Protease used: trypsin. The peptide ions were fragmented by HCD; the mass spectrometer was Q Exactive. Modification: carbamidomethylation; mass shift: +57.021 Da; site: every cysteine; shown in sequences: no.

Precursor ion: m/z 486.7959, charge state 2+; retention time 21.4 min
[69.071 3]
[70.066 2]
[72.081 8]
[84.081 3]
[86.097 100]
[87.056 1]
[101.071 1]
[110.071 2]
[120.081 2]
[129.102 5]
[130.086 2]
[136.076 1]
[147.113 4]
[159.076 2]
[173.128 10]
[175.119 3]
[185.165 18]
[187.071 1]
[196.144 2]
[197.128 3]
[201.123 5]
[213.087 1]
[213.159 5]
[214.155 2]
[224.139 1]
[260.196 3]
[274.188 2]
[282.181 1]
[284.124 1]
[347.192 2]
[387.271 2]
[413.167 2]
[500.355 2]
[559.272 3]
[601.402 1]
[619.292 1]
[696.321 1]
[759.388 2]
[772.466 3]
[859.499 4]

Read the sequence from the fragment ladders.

From precursor m/z 486.7959 and charge 2+, the neutral mass comes to 971.577 Da.

y series, read from the C-terminus, beginning at water plus a proton (19.018):
y1 175.119: +156.101 = R
y2 274.188: +99.069 = V
y3 387.271: +113.083 = L/I
y4 500.355: +113.084 = L/I
y5 601.402: +101.047 = T
y7 772.466: +171.064 = a gap that may be G + N (this step gives no order)
y8 859.499: +87.033 = S
Taking the last y ion from MH+ leaves 113.09 = L/I

Result: LS[gap 171.064]TLLVR, incomplete where a mass is shown. Mass does not tell L from I, so L stands for either.

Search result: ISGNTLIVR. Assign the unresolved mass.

171.064 = GN (calculated 171.064)
The whole peptide comes to 971.576 Da, against 971.577 measured.

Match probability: 0.99
Peak assignments:
  72.08 Imm-V
  86.10 Imm-L/I
  87.06 Imm-N
  173.13 a2
  175.12 y1
  185.17 IV-CO internal
  201.12 b2
  213.16 IV internal
  274.19 y2
  387.27 y3
  500.36 y4
  601.40 y5
  772.47 y7
  859.50 y8